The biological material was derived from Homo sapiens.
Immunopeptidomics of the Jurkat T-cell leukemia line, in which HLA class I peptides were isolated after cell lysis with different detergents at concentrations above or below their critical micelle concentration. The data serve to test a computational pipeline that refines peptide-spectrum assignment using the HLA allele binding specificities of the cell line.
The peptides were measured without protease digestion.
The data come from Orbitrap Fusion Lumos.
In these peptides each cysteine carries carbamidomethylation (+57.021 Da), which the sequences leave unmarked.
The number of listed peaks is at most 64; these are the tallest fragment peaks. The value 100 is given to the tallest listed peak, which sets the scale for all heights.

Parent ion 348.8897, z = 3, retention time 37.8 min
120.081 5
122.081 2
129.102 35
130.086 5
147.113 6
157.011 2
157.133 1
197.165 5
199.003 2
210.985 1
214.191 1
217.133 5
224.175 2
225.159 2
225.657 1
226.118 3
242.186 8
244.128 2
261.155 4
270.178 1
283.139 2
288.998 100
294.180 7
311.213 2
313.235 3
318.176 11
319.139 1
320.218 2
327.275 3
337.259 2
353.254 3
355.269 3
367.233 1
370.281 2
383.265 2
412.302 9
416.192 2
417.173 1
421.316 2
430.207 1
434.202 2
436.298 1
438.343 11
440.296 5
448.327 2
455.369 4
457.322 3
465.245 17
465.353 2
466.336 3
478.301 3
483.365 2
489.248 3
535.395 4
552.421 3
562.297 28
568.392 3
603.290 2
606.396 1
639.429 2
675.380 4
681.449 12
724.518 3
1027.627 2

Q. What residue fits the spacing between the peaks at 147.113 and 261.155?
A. The match is asparagine (N): gap 114.042, residue mass 114.043.

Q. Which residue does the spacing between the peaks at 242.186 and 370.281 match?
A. It works out to 128.095, which fits lysine (K) (residue mass 128.095).

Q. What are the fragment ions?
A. 147.11 [y1], 261.16 [y2], 318.18 [y3], 465.25 [y4], 562.30 [y5], 675.38 [y6], 242.19 [b2], 370.28 [b3], 483.37 [b4], 129.10 [y1-H2O], 130.09 [y1-NH3], 244.13 [y2-NH3], 224.18 [b2-H2O], 225.16 [b2-NH3], 353.25 [b3-NH3], 465.35 [b4-H2O], 466.34 [b4-NH3], 214.19 [a2], 455.37 [a4], 319.14 [internal-FGN], 355.27 [internal-LKI], 416.19 [internal-PFGN], 120.08 [Imm-F]

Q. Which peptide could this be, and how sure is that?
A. KLKIPFGNK - 99%

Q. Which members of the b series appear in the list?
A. b2, b3 and b4.